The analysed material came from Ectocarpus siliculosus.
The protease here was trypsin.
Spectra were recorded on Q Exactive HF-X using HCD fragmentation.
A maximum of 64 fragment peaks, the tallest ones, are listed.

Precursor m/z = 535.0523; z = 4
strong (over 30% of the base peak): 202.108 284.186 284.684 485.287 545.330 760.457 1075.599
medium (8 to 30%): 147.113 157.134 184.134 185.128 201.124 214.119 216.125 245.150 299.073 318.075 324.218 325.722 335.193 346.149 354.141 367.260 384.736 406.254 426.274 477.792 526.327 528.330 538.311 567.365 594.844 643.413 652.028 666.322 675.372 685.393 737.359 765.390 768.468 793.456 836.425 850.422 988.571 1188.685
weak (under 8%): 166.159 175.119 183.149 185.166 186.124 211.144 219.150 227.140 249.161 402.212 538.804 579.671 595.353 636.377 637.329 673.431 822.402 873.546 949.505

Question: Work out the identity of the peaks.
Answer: 147.113 y1+; 157.134 a2+; 185.128 b2+; 216.125 y4-NH3++; 335.193 y3+; 354.141 int(TDH); 426.274 int(VNVL); 538.311 y10++; 545.330 y5+; 579.671 y16+++; 594.844 y11++; 637.329 b6+; 673.431 y6+; 675.372 y19+++; 760.457 y7+; 873.546 y8+; 949.505 b9+; 988.571 y9+; 1075.599 y10+; 1188.685 y11+

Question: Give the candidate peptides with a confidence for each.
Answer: LATDHVVNVLSDISKPISTK (very high)

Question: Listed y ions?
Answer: y1, y3, y5, y6, y7, y8, y9, y10, y11, y16 and y19.

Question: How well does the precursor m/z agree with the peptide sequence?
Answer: Compared with the calculated m/z (535.0520), the error amounts to +0.5 ppm.